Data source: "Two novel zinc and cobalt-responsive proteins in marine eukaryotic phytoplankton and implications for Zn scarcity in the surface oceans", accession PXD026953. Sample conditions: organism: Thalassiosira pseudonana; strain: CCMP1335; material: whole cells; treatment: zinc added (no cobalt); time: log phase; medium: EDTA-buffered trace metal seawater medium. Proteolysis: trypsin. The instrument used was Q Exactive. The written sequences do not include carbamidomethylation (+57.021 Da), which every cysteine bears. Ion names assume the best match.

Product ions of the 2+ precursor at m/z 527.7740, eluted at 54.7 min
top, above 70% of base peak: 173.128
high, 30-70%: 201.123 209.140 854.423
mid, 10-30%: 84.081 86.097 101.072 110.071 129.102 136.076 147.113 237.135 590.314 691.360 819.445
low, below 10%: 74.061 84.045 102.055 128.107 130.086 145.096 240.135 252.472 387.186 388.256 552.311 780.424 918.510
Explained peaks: 147.113 y1 +K, 388.256 y4 +GAL, 590.314 y6 +SD, 691.360 y7 +T, 854.423 y8 +Y, 201.123 b2 +TV, 129.102 y1-H2O, 130.086 y1-NH3, 74.061 a1, 173.128 a2, 84.081 immonium K-NH3, 86.097 immonium L/I, 136.076 immonium Y
ID: TVYTSDGALK (99%)
PTMs: none
Calculated monoisotopic mass: 1053.5342 Da
Error: -0.8 ppm
Backbone bonds with an ion: 5 of 9
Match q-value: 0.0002
From protein: Dihydrolipoyl dehydrogenase (DLDH2, B8LC90)
Location: 201-210
Precursor neutral mass: 1053.533 Da
Stretches of unproven order: T1-V2, S5-D6, G7-L9